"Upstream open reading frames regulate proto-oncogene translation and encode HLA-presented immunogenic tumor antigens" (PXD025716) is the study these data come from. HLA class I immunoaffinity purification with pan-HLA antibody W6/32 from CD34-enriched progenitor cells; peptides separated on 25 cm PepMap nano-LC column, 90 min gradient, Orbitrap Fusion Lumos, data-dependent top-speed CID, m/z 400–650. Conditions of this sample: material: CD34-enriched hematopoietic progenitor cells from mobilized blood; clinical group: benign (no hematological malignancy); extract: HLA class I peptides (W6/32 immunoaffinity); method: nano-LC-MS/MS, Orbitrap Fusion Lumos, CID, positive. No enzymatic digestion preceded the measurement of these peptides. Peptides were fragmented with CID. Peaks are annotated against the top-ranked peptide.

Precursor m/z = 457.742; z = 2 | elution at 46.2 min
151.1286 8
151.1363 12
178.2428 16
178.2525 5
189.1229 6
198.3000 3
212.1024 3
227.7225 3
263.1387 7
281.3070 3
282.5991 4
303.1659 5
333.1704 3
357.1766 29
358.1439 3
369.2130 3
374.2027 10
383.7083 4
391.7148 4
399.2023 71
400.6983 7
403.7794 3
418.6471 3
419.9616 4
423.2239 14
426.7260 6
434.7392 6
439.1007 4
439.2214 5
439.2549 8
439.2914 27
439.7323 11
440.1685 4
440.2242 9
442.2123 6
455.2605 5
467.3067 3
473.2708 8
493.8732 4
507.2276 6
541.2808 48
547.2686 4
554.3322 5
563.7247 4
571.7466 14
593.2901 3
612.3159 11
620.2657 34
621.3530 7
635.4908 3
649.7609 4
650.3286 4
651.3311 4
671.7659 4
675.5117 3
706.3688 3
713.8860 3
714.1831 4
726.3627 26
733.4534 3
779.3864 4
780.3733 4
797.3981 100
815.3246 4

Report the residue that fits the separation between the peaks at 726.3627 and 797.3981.
The gap is 71.0354, which matches alanine (A), residue mass 71.0371.

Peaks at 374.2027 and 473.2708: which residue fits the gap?
With a residue mass of 99.0684, valine (V) matches the gap of 99.0681.

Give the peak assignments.
189.1229  y2
212.1024  b2
303.1659  y3
357.1766  y4-NH3
374.2027  y4
442.2123  b4
473.2708  y5
541.2808  b5
612.3159  b6
726.3627  b7
779.3864  b8-H2O
780.3733  b8-NH3
797.3981  b8

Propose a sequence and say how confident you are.
NPMVVANAV
Estimated confidence: near certain

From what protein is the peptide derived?
AP-1 complex subunit beta-1 (AP1B1, Q10567), residues 173 to 181 (shared; other genes: 1).

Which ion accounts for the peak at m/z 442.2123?
What appears at m/z 442.2123 is b4, namely the first 4 residues (NPMV), charge 1+.

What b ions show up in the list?
b2, b4, b5, b6, b7 and b8.